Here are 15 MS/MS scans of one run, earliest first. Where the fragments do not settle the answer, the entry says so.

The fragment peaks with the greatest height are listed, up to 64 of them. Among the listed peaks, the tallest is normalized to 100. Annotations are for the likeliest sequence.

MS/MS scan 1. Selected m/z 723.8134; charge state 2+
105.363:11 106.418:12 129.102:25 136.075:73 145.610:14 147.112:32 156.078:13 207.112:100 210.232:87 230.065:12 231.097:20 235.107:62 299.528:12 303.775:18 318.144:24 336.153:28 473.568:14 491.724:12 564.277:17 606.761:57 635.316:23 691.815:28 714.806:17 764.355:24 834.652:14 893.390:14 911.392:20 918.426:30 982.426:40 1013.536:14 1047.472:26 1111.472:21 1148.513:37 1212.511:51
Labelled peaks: nothing assigned
Likeliest peptide: none found

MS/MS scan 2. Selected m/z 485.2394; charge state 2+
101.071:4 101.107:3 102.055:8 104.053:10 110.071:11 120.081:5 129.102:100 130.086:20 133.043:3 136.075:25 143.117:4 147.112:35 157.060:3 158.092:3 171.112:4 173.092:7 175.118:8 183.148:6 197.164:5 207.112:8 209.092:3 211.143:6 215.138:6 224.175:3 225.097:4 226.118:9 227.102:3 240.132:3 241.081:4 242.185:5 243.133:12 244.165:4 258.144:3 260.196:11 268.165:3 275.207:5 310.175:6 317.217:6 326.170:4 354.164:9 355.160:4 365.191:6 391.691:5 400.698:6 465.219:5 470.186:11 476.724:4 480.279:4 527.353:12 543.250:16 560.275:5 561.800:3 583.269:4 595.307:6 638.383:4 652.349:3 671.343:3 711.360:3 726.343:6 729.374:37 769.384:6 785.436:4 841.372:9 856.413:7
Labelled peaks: nothing assigned
Likeliest peptide: no confident match

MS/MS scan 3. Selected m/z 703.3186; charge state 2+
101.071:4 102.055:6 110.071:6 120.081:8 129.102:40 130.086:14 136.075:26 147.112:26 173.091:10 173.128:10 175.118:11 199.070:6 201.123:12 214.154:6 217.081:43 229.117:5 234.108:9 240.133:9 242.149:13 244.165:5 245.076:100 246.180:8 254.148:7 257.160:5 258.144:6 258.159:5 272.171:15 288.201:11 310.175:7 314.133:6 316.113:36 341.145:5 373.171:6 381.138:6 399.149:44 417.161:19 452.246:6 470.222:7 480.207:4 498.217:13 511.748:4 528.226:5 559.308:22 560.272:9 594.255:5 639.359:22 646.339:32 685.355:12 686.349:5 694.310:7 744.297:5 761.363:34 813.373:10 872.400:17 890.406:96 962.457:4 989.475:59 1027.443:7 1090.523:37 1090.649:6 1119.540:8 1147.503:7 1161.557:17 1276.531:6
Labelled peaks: nothing assigned
Likeliest peptide: unassigned

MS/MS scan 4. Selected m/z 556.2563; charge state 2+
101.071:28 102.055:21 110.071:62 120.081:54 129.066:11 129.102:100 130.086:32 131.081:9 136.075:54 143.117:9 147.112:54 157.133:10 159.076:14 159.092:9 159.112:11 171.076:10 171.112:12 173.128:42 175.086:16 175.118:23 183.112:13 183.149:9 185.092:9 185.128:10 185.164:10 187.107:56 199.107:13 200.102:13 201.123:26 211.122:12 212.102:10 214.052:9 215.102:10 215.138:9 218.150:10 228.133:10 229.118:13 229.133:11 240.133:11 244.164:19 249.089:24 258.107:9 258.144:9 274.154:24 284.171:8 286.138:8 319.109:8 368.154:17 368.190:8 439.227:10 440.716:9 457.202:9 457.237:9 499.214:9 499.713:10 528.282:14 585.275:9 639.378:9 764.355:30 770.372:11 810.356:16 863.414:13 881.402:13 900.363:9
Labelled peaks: 102.055 = imm E, 120.081 = imm F, 175.118 = y1, 185.092 = b2-CH4SO, 249.089 = b2, 764.355 = y6, 863.414 = y7
Likeliest peptide: TM[+15.9949]VPDEFTR
Match confidence: 25%
Other candidates: other, 75%

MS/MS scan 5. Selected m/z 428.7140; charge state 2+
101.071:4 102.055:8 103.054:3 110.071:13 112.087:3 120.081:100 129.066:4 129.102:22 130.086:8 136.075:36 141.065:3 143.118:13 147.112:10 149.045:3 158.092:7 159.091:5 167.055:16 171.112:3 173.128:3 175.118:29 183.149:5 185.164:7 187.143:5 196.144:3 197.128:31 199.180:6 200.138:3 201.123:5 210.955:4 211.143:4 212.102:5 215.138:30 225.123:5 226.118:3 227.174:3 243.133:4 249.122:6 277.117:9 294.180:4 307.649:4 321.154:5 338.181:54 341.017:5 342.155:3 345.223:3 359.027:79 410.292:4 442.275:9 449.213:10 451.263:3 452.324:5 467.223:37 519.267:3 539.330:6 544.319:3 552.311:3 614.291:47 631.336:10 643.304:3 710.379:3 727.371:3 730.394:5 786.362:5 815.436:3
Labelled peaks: nothing assigned
Likeliest peptide: unknown

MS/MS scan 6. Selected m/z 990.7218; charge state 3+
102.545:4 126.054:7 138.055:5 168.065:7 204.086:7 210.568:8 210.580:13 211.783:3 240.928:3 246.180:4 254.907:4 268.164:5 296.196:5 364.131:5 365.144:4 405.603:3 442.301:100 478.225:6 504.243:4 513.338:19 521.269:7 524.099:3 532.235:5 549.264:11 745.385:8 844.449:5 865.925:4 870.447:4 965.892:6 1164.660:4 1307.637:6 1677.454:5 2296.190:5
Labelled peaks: nothing assigned
Likeliest peptide: unidentified

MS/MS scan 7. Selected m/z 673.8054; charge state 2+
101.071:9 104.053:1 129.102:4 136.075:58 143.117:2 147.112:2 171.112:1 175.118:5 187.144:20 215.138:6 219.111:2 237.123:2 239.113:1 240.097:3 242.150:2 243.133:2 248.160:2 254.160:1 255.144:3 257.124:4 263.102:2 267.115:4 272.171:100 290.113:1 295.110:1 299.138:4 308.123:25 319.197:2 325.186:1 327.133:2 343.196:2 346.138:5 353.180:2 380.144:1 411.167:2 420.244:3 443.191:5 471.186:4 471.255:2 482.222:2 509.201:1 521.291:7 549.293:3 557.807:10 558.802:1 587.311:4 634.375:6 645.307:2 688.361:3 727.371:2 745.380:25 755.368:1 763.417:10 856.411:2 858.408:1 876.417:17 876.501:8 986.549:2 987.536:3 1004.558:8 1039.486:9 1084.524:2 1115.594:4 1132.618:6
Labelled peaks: nothing assigned
Likeliest peptide: unassigned
Several fragments fit a peptide of similar m/z: TLQQLELTTATK/2 at m/z 673.88, with 147.112 = y1, 215.138 = b2, 248.160 = y2, 319.197 = y3, 343.196 = b3, 420.244 = y4, 471.255 = b4, 521.291 = y5, 634.375 = y6, 763.417 = y7, 876.501 = y8, 1004.558 = y9, 1132.618 = y10

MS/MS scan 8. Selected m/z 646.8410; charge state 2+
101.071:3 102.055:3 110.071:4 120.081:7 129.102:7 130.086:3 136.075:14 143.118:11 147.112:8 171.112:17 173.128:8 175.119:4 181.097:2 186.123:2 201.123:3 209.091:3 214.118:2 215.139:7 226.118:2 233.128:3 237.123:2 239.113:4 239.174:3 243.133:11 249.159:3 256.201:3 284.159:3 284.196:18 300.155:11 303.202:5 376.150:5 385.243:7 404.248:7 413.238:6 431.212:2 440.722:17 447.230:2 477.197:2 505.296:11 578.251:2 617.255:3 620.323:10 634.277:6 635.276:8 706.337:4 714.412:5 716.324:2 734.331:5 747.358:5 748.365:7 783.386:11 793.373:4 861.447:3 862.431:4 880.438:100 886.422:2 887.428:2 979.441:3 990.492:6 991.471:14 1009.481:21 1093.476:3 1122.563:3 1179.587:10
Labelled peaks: nothing assigned
Likeliest peptide: unknown

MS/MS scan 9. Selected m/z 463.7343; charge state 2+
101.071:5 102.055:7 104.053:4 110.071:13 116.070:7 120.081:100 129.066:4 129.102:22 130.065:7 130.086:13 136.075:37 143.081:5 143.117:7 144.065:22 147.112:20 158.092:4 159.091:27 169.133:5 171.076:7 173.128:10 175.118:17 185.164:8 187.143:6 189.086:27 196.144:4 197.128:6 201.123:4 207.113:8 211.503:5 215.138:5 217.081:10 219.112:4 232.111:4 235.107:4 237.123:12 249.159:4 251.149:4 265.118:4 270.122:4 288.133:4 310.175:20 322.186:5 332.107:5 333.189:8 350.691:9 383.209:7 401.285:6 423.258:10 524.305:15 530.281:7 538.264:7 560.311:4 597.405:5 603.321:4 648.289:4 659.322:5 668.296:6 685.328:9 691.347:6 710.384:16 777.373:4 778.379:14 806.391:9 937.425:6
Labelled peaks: 129.102 = y1-H2O, 130.086 = y1-NH3, 136.075 = imm Y, 147.112 = y1, 159.091 = imm W, 189.086 = a2, 217.081 = b2, 310.175 = y2, 423.258 = y3, 524.305 = y4, 710.384 = y5
Likeliest peptide: DTWTLYK
Match confidence: 85%
Other candidates: other, 15%
Calculated monoisotopic mass: 925.4545 Da
Error: -0.5 ppm
Bonds covered: 5 of 6

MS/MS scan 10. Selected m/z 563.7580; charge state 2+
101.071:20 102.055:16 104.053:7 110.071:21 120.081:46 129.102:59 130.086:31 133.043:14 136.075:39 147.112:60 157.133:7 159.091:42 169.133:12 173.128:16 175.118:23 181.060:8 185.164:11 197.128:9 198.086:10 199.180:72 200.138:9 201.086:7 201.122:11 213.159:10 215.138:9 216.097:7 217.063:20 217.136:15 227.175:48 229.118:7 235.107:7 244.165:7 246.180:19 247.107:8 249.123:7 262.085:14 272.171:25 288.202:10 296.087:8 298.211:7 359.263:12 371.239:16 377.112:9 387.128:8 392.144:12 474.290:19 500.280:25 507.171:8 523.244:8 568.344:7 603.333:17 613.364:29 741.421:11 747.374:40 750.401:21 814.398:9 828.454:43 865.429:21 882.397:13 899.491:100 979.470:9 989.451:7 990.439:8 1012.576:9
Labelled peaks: nothing assigned
Likeliest peptide: no reliable match

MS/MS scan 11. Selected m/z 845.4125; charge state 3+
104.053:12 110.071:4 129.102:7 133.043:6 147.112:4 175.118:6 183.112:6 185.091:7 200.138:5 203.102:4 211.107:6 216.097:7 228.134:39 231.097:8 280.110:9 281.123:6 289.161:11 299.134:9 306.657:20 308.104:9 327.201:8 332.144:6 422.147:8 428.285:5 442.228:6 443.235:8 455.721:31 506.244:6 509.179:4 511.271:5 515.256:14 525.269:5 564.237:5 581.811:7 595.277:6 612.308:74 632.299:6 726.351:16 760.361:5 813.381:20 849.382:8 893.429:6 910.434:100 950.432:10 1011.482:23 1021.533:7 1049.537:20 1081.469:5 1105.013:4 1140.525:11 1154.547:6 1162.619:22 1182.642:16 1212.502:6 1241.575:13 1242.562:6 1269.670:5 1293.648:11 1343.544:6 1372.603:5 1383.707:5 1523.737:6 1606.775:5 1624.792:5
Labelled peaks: nothing assigned
Likeliest peptide: none found

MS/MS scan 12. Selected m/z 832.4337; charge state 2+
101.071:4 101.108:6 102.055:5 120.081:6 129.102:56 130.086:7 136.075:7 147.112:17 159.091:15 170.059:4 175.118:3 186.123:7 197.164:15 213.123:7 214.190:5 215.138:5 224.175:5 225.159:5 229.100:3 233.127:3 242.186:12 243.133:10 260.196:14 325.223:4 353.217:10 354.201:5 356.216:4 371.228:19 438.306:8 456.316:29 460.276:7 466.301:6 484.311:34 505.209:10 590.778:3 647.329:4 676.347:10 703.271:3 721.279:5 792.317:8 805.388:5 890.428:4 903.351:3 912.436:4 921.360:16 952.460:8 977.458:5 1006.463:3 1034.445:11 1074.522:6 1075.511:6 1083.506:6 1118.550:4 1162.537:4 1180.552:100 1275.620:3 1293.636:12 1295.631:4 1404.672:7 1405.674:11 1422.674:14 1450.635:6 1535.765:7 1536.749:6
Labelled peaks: nothing assigned
Likeliest peptide: unassigned

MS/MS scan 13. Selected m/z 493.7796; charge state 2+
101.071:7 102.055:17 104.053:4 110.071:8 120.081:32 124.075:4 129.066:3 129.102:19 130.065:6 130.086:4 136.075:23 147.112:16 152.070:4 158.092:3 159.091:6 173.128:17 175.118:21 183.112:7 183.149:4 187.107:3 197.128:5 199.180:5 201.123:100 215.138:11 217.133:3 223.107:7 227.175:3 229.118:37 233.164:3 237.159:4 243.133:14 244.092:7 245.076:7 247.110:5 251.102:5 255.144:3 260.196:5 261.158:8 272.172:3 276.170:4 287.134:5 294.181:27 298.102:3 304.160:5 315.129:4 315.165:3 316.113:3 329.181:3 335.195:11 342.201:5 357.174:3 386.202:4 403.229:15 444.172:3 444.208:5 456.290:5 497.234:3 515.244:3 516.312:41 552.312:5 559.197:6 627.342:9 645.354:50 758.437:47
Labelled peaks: 102.055 = imm E, 158.092 = y1-NH3, 175.118 = y1, 199.180 = int(LL-CO), 201.123 = a2, 215.138 = int(LE-CO), 227.175 = int(LL), 229.118 = b2, 243.133 = int(LE), 287.134 = y2-NH3, 304.160 = y2, 342.201 = b3, 386.202 = y3-NH3, 403.229 = y3, 516.312 = y4, 627.342 = y5-H2O, 645.354 = y5, 758.437 = y6
Likeliest peptide: DLLEIVER
Match confidence: 95%
Calculated monoisotopic mass: 985.5444 Da
Error: +0.2 ppm
Bonds covered: 6 of 7

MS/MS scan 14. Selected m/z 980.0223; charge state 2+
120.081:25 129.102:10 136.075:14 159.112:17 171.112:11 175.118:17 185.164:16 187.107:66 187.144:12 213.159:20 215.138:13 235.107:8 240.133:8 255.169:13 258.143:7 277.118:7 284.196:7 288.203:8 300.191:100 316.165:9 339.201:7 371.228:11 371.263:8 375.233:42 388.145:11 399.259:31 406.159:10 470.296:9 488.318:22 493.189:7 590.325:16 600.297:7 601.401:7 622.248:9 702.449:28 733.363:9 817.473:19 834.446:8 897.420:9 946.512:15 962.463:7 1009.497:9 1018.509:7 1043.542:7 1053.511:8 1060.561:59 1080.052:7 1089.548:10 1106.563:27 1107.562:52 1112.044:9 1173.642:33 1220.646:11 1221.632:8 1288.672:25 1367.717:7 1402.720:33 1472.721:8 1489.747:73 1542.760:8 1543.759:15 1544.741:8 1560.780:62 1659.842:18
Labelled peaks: nothing assigned
Likeliest peptide: no reliable match

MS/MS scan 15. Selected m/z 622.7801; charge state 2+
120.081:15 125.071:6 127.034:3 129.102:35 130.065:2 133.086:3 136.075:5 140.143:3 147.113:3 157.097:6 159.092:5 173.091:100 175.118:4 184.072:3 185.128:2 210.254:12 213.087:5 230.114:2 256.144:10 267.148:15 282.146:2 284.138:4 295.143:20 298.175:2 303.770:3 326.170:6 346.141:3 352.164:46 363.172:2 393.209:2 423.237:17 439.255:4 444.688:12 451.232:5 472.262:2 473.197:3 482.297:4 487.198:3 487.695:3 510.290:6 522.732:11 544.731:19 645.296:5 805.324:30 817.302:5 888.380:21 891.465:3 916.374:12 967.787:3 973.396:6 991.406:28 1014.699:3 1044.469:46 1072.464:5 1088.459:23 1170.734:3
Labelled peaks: nothing assigned
Likeliest peptide: unassigned

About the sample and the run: Organism: Actinia fragacea. Conditions of this sample: material: nematocysts; extract: SDT buffer protein extract, trypsin digest. Digestion of the proteins employed trypsin. Instrument: Q Exactive HF.